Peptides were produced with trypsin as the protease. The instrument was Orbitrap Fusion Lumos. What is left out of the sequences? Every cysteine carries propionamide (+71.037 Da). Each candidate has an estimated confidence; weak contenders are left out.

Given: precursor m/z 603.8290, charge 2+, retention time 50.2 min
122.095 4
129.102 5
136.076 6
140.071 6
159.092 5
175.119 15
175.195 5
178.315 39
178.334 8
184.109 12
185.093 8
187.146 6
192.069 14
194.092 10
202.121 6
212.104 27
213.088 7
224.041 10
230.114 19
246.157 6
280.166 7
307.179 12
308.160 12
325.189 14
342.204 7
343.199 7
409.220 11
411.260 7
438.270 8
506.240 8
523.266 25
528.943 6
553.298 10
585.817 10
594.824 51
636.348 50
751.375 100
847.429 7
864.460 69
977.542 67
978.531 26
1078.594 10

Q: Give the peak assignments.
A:
175.12,y1
246.16,y2
409.22,y3
523.27,y4
636.35,y5
751.38,y6
864.46,y7
977.54,y8
1078.59,y9
230.11,b2
343.20,b3
506.24,y4-NH3
847.43,y7-NH3
212.10,b2-H2O
213.09,b2-NH3
325.19,b3-H2O
438.27,b4-H2O
553.30,b5-H2O
202.12,a2
594.82,prec-H2O²⁺
342.20,int LLD
136.08,immonium Y

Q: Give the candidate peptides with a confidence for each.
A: QTLLDLNYAR
Probability correct: 0.99
Next best: none found

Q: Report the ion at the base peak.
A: That's y6 at m/z 751.375, in other words the last 6 residues (DLNYAR), charge 1+.

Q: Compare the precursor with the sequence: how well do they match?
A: From the calculated m/z, 603.8275, an error of +2.5 ppm follows.